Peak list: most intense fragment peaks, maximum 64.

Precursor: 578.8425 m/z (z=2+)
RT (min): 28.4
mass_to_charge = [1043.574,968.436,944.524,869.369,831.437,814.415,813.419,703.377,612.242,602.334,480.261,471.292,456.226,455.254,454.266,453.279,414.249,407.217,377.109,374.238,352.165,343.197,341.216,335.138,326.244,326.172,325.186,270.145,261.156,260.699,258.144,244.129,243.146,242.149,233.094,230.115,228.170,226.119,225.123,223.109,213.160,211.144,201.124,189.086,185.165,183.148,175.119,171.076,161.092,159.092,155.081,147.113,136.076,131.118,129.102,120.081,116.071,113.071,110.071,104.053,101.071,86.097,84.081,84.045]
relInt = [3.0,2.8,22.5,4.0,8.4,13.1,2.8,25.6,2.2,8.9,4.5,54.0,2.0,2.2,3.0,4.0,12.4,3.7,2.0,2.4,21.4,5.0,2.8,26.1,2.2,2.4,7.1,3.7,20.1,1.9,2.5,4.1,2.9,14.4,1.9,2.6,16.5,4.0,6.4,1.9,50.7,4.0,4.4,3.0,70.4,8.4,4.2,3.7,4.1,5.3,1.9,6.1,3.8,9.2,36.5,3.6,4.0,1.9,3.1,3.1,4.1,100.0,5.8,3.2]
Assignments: 147.113 (y1 +K), 261.156 (y2 +N), 374.238 (y3 +I), 471.292 (y4 +P), 602.334 (y5 +M), 703.377 (y6 +T), 831.437 (y7 +Q), 944.524 (y8 +L), 213.160 (b2 +IV), 326.244 (b3 +L), 129.102 (y1-H2O), 243.146 (y2-H2O), 244.129 (y2-NH3), 453.279 (y4-H2O), 454.266 (y4-NH3), 813.419 (y7-H2O), 814.415 (y7-NH3), 407.217 (y7-H2O++), 185.165 (a2), 183.148 (internal-PI-CO), 211.144 (internal-PI), 230.115 (internal-QT), 233.094 (internal-TM), 242.149 (internal-LQ), 325.186 (internal-PIN), 341.216 (internal-VLQ), 343.197 (internal-LQT), 456.226 (internal-MPIN), 84.045 (immonium Q-NH3), 84.081 (immonium K-NH3), 86.097 (immonium L/I), 101.071 (immonium Q), 104.053 (immonium M)
Plausible peptides:
- IVLQTMPINK - 0.99
PTMs: none
Molecular formula: C52H93N13O14S
Precursor mass error: +1.6 ppm
Source protein: TIGR00266 family protein (HMP0721_0208, E6MDX5)
Order not fixed by the main ion series: I1-V2

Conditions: Species listed for the study: Anaerostipes caccae and Pseudoramibacter alactolyticus. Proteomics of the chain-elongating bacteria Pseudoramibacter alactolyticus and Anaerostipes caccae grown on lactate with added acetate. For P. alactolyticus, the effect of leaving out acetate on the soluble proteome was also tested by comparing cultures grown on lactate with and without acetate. Sample conditions: material: cells; time: mid-exponential phase. The proteins had been digested by trypsin. Instrument = Q Exactive; fragmentation = HCD.